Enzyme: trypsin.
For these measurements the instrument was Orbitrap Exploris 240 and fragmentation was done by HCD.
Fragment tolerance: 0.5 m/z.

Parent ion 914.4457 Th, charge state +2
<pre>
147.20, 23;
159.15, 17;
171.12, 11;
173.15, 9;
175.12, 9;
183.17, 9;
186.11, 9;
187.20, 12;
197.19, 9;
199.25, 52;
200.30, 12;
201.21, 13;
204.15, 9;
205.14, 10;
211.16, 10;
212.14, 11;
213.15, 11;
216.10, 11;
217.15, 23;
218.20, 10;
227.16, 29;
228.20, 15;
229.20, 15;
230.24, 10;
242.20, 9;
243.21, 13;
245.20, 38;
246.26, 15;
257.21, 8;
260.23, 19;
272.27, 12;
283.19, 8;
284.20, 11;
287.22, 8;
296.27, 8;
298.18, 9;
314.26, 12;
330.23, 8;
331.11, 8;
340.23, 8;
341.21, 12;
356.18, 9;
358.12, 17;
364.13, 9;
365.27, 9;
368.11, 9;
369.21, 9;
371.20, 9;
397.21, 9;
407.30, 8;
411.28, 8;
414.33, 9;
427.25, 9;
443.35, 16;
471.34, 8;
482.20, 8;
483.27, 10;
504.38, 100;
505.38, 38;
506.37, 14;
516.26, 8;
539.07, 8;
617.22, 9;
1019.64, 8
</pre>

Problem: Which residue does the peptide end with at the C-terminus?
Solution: Lysine [K].

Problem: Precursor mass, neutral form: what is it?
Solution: Neutral mass = 2 × (m/z − 1.00728) = 1826.877 Da.

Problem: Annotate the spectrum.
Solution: 147.20 is y(1) +K | 260.23 is y(2) +I | 407.30 is y(3) +F | 504.38 is y(4) +P | 227.16 is b(2) +LL | 314.26 is b(3) +S | 443.35 is b(4) +E | 242.20 is y(2)-H2O | 243.21 is y(2)-NH3 | 296.27 is b(3)-H2O | 199.25 is a(2) | 505.38 is y(4) M+1

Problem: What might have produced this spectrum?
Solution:
- LLSEM(ox)GYDGDNIPFIK [firm, 99%]

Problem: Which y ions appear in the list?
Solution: y1, y2, y3 and y4.

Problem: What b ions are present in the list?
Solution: b2, b3 and b4.